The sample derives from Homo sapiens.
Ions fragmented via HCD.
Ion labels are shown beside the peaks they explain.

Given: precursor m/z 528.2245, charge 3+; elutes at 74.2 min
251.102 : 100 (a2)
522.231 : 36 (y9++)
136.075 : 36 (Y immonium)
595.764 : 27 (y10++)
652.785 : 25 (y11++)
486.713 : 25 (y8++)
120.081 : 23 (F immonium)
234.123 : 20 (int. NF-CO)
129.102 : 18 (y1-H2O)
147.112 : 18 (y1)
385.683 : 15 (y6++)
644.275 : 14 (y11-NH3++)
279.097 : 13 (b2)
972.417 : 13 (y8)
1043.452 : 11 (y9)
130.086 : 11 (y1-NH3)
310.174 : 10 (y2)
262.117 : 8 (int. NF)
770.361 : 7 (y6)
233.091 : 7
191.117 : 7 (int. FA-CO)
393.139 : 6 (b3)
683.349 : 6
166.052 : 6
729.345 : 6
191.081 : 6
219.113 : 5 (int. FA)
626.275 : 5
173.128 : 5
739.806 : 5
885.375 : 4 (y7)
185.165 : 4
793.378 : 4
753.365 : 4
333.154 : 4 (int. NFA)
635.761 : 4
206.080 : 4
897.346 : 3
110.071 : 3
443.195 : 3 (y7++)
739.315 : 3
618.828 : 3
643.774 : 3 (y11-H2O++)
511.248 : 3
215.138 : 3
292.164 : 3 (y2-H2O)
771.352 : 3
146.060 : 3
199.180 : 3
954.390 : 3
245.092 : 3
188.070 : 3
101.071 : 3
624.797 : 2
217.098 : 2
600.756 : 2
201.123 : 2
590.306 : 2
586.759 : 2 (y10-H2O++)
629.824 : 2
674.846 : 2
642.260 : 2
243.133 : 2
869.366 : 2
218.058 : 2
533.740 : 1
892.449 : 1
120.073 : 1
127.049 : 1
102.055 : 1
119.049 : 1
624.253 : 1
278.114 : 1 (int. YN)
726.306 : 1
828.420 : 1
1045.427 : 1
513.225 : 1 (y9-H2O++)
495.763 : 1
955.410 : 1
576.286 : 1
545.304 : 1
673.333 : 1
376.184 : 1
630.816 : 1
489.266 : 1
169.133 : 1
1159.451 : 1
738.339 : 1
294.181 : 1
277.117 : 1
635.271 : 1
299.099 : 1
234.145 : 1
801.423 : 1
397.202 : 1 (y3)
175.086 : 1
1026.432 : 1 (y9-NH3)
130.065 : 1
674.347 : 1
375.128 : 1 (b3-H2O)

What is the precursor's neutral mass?
1581.652 Da, the result of (m/z minus 1.00728) times 3.

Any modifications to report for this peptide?
Yes, carbamidomethylation on C8.

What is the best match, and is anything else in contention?
1. DYNFASDC(+57.02)RGSYK: firm, 99%

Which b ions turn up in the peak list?
b2 and b3.

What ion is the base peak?
The ion a2 accounts for m/z 251.102: the first 2 residues (DY), charge 1+, minus CO.

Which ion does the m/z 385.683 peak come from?
Ion: y6++. m/z: 385.683. Corresponds to the last 6 residues (CRGSYK), charge 2+.